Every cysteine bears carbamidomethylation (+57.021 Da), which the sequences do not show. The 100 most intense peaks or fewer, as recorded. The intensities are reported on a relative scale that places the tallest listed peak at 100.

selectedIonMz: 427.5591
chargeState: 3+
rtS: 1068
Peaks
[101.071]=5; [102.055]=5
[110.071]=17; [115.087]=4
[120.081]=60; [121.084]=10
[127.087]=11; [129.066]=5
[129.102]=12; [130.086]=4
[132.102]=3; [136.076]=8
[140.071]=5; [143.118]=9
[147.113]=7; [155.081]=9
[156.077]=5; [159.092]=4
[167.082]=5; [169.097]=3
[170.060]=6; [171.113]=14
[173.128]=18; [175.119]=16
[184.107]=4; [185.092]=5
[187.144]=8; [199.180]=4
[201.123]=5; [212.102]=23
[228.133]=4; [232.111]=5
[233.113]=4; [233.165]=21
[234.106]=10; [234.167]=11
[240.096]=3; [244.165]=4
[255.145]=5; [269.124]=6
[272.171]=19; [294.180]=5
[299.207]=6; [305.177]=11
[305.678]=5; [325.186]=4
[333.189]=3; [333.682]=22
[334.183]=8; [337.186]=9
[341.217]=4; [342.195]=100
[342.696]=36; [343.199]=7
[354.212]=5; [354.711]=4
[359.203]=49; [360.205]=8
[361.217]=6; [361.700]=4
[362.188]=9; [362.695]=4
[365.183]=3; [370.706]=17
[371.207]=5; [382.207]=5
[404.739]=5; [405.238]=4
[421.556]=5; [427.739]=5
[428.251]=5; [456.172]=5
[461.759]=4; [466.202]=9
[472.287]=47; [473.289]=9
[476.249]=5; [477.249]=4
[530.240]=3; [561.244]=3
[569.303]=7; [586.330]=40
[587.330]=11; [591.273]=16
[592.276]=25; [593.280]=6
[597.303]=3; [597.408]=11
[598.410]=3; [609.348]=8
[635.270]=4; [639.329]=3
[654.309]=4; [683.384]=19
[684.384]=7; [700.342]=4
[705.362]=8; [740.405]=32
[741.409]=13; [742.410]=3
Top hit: QTEDVVHLSPR [near certain]
Modified residues: none
Formula: C54H89N17O19
Mass error: +2.7 ppm
Bonds covered: 6 of 10
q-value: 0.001
Observed mass: 1279.655 Da
Marked peaks:
m/z 359.203: y3
m/z 472.287: y4
m/z 212.102: b2-H2O
m/z 272.171: y2
m/z 110.071: immonium H
m/z 175.119: y1
m/z 305.177: y5++
m/z 473.289: y4 iso1
m/z 609.348: y5
m/z 360.205: y3 iso1
m/z 102.055: immonium E
m/z 101.071: a1
m/z 305.678: y5++ iso1
m/z 255.145: y2-NH3
m/z 456.172: b4-H2O
m/z 421.556: parent-H2O+++
m/z 654.309: b6-H2O
m/z 228.133: y4-NH3++
m/z 461.759: y8++

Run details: Species of origin: Arabidopsis thaliana. The protein sample was treated with trypsin for digestion. The instrument in this experiment was LTQ; ions were fragmented by HCD.